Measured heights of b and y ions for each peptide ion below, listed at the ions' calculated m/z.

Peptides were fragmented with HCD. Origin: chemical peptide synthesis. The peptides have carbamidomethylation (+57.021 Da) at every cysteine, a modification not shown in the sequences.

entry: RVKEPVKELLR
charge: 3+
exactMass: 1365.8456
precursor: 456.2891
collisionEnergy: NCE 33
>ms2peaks
175.119/57 [y1]
257.161/14 [b4^2+]
288.203/14 [y2]
305.687/48 [b5^2+]
329.716/12 [y5^2+]
355.221/13 [b6^2+]
384.272/16 [b3]
401.287/27 [y3]
427.777/16 [y7^2+]
483.790/7 [b8^2+]
513.314/55 [b4]
530.330/86 [y4]
605.880/10 [y10^2+]
658.425/100 [y5]
709.436/38 [b6]
757.493/20 [y6]
854.546/12 [y7]

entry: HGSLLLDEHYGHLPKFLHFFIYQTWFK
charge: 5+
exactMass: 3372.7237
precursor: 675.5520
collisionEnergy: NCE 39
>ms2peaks
147.113/79 [y1]
195.088/100 [b2]
282.120/42 [b3]
294.181/80 [y2]
395.204/72 [b4]
453.886/15 [b12^3+]
480.261/38 [y3]
491.581/8 [b13^3+]
501.754/46 [b9^2+]
508.288/90 [b5]
581.308/54 [y4]
583.285/17 [b10^2+]
602.324/6 [y13^3+]
611.796/29 [b11^2+]
621.372/19 [b6]
680.326/65 [b12^2+]
699.034/23 [b18^3+]
709.367/24 [y5]
736.399/51 [b7]
736.868/11 [b13^2+]
791.417/8 [y18^3+]
797.080/8 [b20^3+]
865.441/40 [b8]
872.430/48 [y6]
985.514/28 [y7]
1002.500/10 [b9]
1132.583/18 [y8]
1165.564/10 [b10]
1222.585/20 [b11]
1279.651/9 [y9]

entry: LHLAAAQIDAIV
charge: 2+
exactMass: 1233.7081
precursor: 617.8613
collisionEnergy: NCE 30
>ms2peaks
118.086/14 [y1]
231.170/29 [y2]
251.150/9 [b2]
289.176/5 [b6^2+]
353.206/42 [b7^2+]
364.234/8 [b3]
409.748/21 [b8^2+]
435.271/8 [b4]
467.261/75 [b9^2+]
502.780/14 [b10^2+]
506.309/19 [b5]
561.319/3 [y11^2+]
577.346/32 [b6]
705.404/81 [b7]
818.488/15 [b8]
933.515/38 [b9]
1004.552/100 [b10]
1117.636/4 [b11]

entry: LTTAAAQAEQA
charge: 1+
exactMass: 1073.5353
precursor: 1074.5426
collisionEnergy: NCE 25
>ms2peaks
215.139/2 [b2]
218.114/15 [y2]
316.187/2 [b3]
347.156/10 [y3]
387.224/11 [b4]
418.193/11 [y4]
458.261/38 [b5]
529.298/48 [b6]
546.252/55 [y5]
617.289/36 [y6]
657.357/82 [b7]
688.326/18 [y7]
728.394/100 [b8]
759.363/11 [y8]
857.436/69 [b9]
860.411/10 [y9]
985.495/48 [b10]

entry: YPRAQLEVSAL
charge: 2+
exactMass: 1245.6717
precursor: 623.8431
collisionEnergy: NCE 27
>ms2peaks
132.102/39 [y1]
203.139/42 [y2]
290.171/20 [y3]
429.727/56 [b7^2+]
479.261/19 [b8^2+]
522.777/31 [b9^2+]
558.296/12 [b10^2+]
616.320/10 [b5]
729.404/13 [b6]
858.447/89 [b7]
957.515/100 [b8]
1044.547/73 [b9]
1115.584/58 [b10]

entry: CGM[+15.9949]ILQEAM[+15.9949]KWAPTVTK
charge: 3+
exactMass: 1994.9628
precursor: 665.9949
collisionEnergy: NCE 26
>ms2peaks
147.113/40 [y1]
218.059/31 [b2]
248.160/15 [y2]
365.095/61 [b3]
478.179/24 [b4]
545.329/42 [y5]
574.810/10 [y10^2+]
616.366/17 [y6]
639.332/52 [y11^2+]
703.361/58 [y12^2+]
726.328/8 [b12^2+]
759.903/100 [y13^2+]
802.446/49 [y7]
816.445/98 [y14^2+]
889.963/46 [y15^2+]
918.473/34 [y16^2+]